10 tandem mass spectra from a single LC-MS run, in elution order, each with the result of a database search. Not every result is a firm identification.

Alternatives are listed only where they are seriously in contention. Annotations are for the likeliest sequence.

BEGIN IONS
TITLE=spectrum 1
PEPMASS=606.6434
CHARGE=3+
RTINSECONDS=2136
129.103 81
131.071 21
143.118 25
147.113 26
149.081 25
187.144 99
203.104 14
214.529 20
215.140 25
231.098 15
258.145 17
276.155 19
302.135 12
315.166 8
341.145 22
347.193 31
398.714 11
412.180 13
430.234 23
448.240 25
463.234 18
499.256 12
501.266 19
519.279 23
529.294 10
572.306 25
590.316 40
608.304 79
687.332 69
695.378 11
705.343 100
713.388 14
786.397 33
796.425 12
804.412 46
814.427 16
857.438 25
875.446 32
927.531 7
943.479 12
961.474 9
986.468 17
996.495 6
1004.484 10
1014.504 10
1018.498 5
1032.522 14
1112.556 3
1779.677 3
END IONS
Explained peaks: y1 +K at 147.113, y2 +E at 276.155, y3 +A at 347.193, y4 +T at 448.240, y5 +A at 519.279, y6 +A at 590.316, y7 +D at 705.343, y8 +V at 804.412, y9 +A at 875.446, y10 +E at 1004.484, b2 +TL at 215.140, b5 +KGE at 529.294, b7 +T[-18.0106]T at 713.388, b8 +T at 814.427, b9 +E at 943.479, b10 +A at 1014.504, y1-18 at 129.103, y2-18 at 258.145, y4-18 at 430.234, y5-18 at 501.266, y6-18 at 572.306, y7-18 at 687.332, y8-18 at 786.397, y9-18 at 857.438, y10-18 at 986.468, b7-18 at 695.378, b8-18 at 796.425, b8-18^2 at 398.714, b9-18^2 at 463.234, b10-18 at 996.495, a2 at 187.144, int. TT at 203.104, int. TE at 231.098, int. TEA at 302.135, int. KGE at 315.166
Peptide call: TLKGET[-18.0106]TTEAVDAATAEK, toss-up, 40%; alternatively TLKGETT[-18.0106]TEAVDAATAEK, toss-up, 40%

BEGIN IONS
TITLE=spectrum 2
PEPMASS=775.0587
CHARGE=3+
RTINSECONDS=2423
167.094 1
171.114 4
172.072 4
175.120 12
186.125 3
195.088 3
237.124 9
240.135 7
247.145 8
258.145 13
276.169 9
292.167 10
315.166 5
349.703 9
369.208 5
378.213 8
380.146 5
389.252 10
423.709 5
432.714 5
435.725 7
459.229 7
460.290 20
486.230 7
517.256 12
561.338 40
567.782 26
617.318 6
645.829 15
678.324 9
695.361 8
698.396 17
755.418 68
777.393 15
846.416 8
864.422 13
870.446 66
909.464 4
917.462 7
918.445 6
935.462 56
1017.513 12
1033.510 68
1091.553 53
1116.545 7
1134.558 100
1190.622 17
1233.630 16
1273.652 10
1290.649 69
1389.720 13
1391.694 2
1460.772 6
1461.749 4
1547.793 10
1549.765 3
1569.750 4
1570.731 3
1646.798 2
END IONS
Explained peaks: no ion series assigned
Peptide call: unassigned

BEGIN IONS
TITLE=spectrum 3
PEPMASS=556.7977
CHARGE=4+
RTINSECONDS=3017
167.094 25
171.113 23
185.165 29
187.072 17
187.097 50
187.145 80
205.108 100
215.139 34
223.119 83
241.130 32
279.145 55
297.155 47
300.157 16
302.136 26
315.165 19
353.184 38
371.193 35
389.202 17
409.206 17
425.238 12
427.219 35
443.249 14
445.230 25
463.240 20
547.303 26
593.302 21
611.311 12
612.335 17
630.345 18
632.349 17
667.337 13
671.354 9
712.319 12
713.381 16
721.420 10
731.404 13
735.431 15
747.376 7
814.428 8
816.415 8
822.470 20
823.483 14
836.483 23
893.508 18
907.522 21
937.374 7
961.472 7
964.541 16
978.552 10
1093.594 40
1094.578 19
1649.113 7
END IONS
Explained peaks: y6 at 721.420, y7 +T at 822.470, y8 +A at 893.508, y9 +A at 964.541, y10 +D[+14.0157] at 1093.594, y10^2 at 547.303, y12^2 +AV at 632.349, b2 +TL at 215.139, b6 at 630.345, b7 +T at 731.404, b9 +TE at 961.472, b18^3 at 611.311, b6-18 at 612.335, b7-18 at 713.381, b8-18 at 814.428, a2 at 187.145, int. KGE-18 at 297.155, int. EAV at 300.157, int. TEA at 302.136, int. KGE at 315.165, int. AVD[+14.0157]A at 371.193
Peptide call: TLKGETTTEAVD[+14.0157]AATAEKVFK, likely, 65%; alternatively TLKGETTTEAVDAATAE[+14.0157]KVFK, long shot, 10%; alternatively TLKGETTTEAVDAATAEK[+14.0157]VFK, long shot, 10%
Taxon: Streptococcus sp.

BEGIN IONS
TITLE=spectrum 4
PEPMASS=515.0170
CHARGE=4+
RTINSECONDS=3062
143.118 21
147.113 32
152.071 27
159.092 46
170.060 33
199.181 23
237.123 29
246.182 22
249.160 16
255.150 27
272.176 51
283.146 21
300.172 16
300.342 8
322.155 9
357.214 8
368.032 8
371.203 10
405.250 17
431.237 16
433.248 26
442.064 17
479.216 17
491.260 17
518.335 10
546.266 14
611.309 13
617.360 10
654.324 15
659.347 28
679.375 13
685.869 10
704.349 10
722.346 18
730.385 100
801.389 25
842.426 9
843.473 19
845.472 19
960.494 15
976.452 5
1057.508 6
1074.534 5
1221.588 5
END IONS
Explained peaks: y1 +K at 147.113, y2 +V at 246.182, y5 +NKE at 617.360, y7 +LD at 845.472, y8 +D at 960.494, y9 +N at 1074.534, y10 +F at 1221.588, y10^2 at 611.309, y12^2 +GE at 704.349, b3 +IKY at 405.250, b4 +I at 518.335, y3-18 at 357.214, y9-17 at 1057.508, b11-17^2 at 654.324
Peptide call: IKYIMGEFNDLDNKEVK via the M+1 peak, near certain, 99%
Taxon: Plasmodium falciparum; Order taken from the database: I1-Y3, G6-E7, L11-D12, N13-E15

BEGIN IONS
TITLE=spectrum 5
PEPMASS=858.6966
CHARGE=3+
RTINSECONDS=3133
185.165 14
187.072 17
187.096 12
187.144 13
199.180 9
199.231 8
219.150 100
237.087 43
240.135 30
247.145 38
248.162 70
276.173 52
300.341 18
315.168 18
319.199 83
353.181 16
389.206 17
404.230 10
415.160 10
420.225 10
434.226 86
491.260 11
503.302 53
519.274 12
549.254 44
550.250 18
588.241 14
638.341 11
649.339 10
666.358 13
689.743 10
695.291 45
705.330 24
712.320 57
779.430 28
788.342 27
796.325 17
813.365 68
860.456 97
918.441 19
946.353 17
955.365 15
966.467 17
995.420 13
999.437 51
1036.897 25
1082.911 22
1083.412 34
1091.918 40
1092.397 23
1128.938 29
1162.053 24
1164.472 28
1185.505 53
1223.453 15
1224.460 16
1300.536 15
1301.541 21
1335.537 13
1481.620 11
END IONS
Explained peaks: y2 +TK at 248.162, y3 +A at 319.199, y4 +D at 434.226, y5 +D at 549.254, y6 +Y at 712.320, y7 +T at 813.365, y8 +W at 999.437, y10 +GE at 1185.505, y11 +D at 1300.536, y20^2 at 1164.472, b2 +VF at 247.145, b4 +KQ at 503.302, b5 +Y at 666.358, b10^2 at 588.241, b12^2 +VD at 695.291, y17-17^2 at 946.353, y19-17^2 at 1091.918, b5-17 at 649.339, a2 at 219.150, int. GE at 187.072, int. FK at 276.173, int. FKQ at 404.230, int. KQY at 420.225, int. KQYA at 491.260, y11 isotope at 1301.541
Peptide call: VFKQYANDNGVDGEWTYDDATK, carrying a calcium ion in place of two protons (+37.947 Da) at an undetermined site, very likely, 90%
Taxon: Streptococcus sp.

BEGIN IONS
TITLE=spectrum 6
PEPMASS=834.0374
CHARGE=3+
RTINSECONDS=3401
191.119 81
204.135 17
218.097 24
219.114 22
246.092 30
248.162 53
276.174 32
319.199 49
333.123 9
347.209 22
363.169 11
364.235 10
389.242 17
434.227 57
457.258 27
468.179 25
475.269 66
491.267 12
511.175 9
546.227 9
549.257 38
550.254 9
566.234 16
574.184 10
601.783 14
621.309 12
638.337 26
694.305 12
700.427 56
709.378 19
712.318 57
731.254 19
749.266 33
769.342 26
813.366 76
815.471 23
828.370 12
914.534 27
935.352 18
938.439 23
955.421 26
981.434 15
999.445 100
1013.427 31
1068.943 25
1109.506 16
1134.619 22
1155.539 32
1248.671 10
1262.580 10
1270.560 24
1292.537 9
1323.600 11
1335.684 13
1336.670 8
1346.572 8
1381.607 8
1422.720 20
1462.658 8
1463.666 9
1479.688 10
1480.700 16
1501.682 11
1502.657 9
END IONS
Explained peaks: y2 +TK at 248.162, y3 +A at 319.199, y4 +D at 434.227, y5 +D at 549.257, y6 +Y at 712.318, y7 +T at 813.366, y8 +W at 999.445, y10 +GV at 1155.539, y11 +D[+21.9819] at 1292.537, y18^2 at 1013.427, b2 +AF at 219.114, b3 +K at 347.209, b4 +Q at 475.269, b5 +Y at 638.337, b6 +A at 709.378, b8 +ND at 938.439, b10 +NG at 1109.506, b14 at 1501.682, y6-18 at 694.305, y8-18 at 981.434, y19-17^2 at 1068.943, b4-18 at 457.258, b5-17 at 621.309, a2 at 191.119, precursor-17^3 at 828.370, int. FK at 276.174, int. QYA at 363.169, int. KQYA at 491.267
Peptide call: AFKQYANDNGVDGVWTYDDATK, carrying a sodium ion in place of a proton (+21.982 Da) at an undetermined site, very likely, 90%
Taxon: Streptococcus sp.

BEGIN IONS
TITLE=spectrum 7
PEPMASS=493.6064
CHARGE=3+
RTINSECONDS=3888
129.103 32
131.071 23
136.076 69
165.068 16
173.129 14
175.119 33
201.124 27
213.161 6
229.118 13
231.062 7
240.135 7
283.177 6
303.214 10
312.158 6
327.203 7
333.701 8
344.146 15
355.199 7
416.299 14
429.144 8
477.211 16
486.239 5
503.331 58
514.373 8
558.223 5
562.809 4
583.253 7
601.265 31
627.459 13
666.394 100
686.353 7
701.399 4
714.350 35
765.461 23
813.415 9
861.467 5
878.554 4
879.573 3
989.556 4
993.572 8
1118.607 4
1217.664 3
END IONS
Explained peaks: y1 +R at 175.119, y2 +K at 303.214, y3 +L at 416.299, y4 +S at 503.331, y5 +Y at 666.394, y5^2 at 333.701, y6 +V at 765.461, y7 +I at 878.554, y8 +D at 993.572, y9^2 +M at 562.809, b2 +TV at 201.124, b4 +T[-18.0106]A at 355.199, b5 +M at 486.239, b6 +D at 601.265, b7 +I at 714.350, b8 +V at 813.415, b6-18 at 583.253, a2 at 173.129, a4 at 327.203, a7 at 686.353, int. IV at 213.161, int. DI at 229.118, immonium Y at 136.076
Peptide call: TVT[-18.0106]AMDIVYSLKR, very likely, 85%
Mass error: +0.7 ppm; Taxon: Plasmodium falciparum; Order taken from the database: T1-V2, T3-A4

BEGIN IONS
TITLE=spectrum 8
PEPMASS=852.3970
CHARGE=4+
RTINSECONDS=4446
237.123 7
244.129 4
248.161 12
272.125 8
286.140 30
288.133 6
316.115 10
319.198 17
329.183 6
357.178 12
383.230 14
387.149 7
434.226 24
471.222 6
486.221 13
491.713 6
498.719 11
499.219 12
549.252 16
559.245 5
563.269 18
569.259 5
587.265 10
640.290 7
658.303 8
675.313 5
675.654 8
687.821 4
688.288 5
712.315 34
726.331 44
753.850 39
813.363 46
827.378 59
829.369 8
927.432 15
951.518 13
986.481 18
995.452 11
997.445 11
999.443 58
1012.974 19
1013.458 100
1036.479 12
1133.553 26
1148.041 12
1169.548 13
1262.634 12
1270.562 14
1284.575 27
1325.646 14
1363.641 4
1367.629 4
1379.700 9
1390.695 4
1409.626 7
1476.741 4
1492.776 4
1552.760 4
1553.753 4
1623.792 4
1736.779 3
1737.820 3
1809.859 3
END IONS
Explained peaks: no ion series assigned
Peptide call: unassigned

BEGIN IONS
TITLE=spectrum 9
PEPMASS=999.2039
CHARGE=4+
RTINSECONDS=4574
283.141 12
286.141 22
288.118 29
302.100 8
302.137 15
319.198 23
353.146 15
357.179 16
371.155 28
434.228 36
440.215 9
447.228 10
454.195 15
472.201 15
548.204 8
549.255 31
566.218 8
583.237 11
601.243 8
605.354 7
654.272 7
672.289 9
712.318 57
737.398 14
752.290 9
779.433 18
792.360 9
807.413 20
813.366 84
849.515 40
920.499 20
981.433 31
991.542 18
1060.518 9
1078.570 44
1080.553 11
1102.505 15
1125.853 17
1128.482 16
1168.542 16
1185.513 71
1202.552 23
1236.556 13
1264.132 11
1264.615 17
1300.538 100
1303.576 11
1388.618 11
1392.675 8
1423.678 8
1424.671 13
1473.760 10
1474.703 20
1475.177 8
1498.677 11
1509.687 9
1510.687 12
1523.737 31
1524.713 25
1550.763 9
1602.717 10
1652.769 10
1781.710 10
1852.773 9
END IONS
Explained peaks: y3 +ATK at 319.198, y4 +D at 434.228, y5 +D at 549.255, y6 +Y at 712.318, y7 +T at 813.366, y9 +EW at 1128.482, y10 +G at 1185.513, y11 +D at 1300.538, y24^2 at 1388.618, y30^2 at 1652.769, y31^3 +A at 1125.853, y33^3 +TE at 1202.552, b3 +GET at 288.118, y8-18 at 981.433, y16-18 at 1781.710, y17-18 at 1852.773, b4-18 at 371.155, b5-18 at 472.201, b6-18 at 601.243, b7-18 at 672.289, b28-18^2 at 1424.671, int. AVD at 286.141, int. DGE at 302.100, int. TEA at 302.137, int. AVDA at 357.179
Peptide call: GETTTEAVDAATAEKVFKQ[-17.0265]YANDNGVDGEWTYDDATK, long shot, 20%; alternatively GETTTEAVDAATAEKVFKQYAN[-17.0265]DNGVDGEWTYDDATK, long shot, 5%; alternatively GETTTEAVDAATAEKVFKQYANDN[-17.0265]GVDGEWTYDDATK, long shot, 5%

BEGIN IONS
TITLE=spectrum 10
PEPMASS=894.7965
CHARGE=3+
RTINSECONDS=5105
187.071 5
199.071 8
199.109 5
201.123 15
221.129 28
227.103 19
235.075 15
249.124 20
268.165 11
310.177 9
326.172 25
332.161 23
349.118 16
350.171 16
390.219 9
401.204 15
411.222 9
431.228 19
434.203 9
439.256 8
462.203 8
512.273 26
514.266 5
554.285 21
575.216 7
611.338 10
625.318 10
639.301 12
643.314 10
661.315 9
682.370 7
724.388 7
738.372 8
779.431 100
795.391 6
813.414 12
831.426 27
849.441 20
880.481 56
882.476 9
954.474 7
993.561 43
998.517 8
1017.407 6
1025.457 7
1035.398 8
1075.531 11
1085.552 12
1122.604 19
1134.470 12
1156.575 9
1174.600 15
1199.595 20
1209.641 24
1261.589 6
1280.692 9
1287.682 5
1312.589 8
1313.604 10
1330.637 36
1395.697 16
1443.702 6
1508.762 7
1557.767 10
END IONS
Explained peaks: y2 +YK at 310.177, y3 +T at 411.222, y4 +T at 512.273, y5 +V at 611.338, y6 +A at 682.370, y7 +P at 779.431, y7^2 at 390.219, y8 +T at 880.481, y9 +L at 993.561, y10 +E at 1122.604, y11 +S at 1209.641, y12 +A at 1280.692, y13 +D at 1395.697, y14 +I at 1508.762, b2 +TF at 249.124, b3 +T at 350.171, b7 at 849.441, b9 +PE at 1075.531, b10 +V at 1174.600, b11 +I at 1287.682, b3-18 at 332.161, b4-18 at 431.228, b6-18 at 661.315, b7-18 at 831.426, b10-18 at 1156.575, a2 at 221.129, int. DA at 187.071, int. TP at 199.109, int. TV at 201.123, int. PE at 227.103, int. K[+42.0106]P at 268.165, int. PEV at 326.172, int. TEK[+42.0106] at 401.204, int. PEVI at 439.256, int. PEVID at 554.285, int. PEVIDA at 625.318
Peptide call: TFTVTEK[+42.0106]PEVIDASELTPAVTTYK, very likely, 90%
Mass error: -0.4 ppm; Taxon: Streptococcus sp.; Order taken from the database: T1-F2, V4-K7, P8-E9, Y23-K24

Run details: The sample was obtained from Plasmodium falciparum 3D7. Recorded for this sample: strain: 3D7. Enzyme: trypsin. Spectra were recorded on Q Exactive HF-X using HCD fragmentation.